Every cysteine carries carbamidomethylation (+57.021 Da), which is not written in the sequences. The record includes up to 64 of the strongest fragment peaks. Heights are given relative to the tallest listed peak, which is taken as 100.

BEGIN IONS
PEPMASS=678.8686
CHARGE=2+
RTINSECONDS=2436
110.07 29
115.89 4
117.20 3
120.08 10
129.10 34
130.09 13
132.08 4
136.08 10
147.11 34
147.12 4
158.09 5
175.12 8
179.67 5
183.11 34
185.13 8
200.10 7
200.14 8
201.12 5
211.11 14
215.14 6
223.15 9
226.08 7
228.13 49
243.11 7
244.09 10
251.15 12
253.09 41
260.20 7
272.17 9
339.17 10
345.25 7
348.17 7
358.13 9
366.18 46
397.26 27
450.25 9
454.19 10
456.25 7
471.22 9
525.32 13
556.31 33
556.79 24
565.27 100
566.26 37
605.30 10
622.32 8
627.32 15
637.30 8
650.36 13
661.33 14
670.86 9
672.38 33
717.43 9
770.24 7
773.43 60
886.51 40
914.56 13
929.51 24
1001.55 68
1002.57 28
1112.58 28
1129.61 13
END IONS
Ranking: {"LNQDLTFQHIK": 0.99}
Modifications: none
Molecular formula: C61H97N17O18
Theoretical neutral mass: 1355.7197 Da
Precursor mass error: +2.1 ppm
Share of listed intensity explained: 55%
From protein: Lysophospholipase-like protein 1 (LYPLAL1, Q5VWZ2)
Protein positions: 45-55
Taxon: Homo sapiens
Precursor neutral mass: 1355.723 Da
Fragment annotation: 147.11 (y(1)), 260.20 (y(2)), 397.26 (y(3)), 525.32 (y(4)), 672.38 (y(5)), 773.43 (y(6)), 886.51 (y(7)), 1001.55 (y(8)), 1129.61 (y(9)), 622.32 (y(10)^2), 228.13 (b(2)), 471.22 (b(4)), 129.10 (y(1)-H2O), 130.09 (y(1)-NH3), 1112.58 (y(9)-NH3), 556.31 (y(9)-H2O^2), 556.79 (y(9)-NH3^2), 211.11 (b(2)-NH3), 339.17 (b(3)-NH3), 454.19 (b(4)-NH3), 200.14 (a(2)), 215.14 (internal LT), 223.15 (internal HI-CO), 243.11 (internal NQ), 244.09 (internal QD), 251.15 (internal HI), 358.13 (internal NQD), 110.07 (imm. H), 120.08 (imm. F)

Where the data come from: The sample under study is from Homo sapiens. Which fragmentation method? HCD.